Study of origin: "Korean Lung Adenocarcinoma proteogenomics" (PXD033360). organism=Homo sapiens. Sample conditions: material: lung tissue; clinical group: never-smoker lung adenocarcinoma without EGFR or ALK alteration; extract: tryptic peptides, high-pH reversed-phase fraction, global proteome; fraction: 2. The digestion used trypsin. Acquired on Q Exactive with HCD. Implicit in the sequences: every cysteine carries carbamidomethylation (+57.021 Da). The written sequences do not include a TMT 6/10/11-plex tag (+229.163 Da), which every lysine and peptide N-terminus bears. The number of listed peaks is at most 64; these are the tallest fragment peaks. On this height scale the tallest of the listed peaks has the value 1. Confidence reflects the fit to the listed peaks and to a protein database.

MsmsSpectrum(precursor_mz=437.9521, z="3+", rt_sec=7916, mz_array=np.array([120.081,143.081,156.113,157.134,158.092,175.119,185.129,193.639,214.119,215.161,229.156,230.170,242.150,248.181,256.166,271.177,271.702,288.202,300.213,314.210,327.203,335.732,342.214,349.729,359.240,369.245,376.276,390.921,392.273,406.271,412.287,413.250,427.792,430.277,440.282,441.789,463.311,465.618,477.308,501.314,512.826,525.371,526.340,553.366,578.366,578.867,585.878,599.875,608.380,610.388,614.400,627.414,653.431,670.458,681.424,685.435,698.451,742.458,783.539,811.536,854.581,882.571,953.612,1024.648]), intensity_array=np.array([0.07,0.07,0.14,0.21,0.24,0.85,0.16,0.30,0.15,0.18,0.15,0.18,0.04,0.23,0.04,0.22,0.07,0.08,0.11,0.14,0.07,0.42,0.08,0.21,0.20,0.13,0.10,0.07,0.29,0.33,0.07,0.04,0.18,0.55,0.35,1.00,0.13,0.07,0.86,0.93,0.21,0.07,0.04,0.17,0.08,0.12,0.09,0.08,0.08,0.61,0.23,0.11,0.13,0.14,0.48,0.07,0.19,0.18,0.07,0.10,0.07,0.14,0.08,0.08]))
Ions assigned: 175.119 y1; 288.202 y2; 359.240 y3; 430.277 y4; 501.314 y5; 614.400 y6; 685.435 y7; 742.458 y8; 193.639 b1++; 229.156 b2++; 627.414 b4; 314.210 b4++; 698.451 b5; 349.729 b5++; 811.536 b6; 406.271 b6++; 882.571 b7; 441.789 b7++; 953.612 b8; 477.308 b8++; 1024.648 b9; 512.826 b9++; 158.092 y1-NH3; 271.177 y2-NH3; 342.214 y3-NH3; 413.250 y4-NH3; 440.282 b2-NH3; 553.366 b3-NH3; 610.388 b4-NH3; 681.424 b5-NH3; 670.458 a5; 783.539 a6; 854.581 a7; 143.081 internal AA; 157.134 internal AL-CO; 185.129 internal AL; 214.119 internal AAA; 242.150 internal ALG; 256.166 internal ALA; 327.203 internal ALAA; 230.170 cleaved tag
Assignment: RALGALAAALR
Estimated confidence: 0.99
Runners-up: none found
Formula: C55[13C]4H107N18[15N]O14
Precursor mass error: -0.4 ppm
Share of listed intensity explained: 78%
Bonds covered: 10 of 10
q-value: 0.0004
Protein: 2'-5'-oligoadenylate synthase 3 (OAS3, Q9Y6K5)
Position in protein: 31-41
Observed mass: 1310.834 Da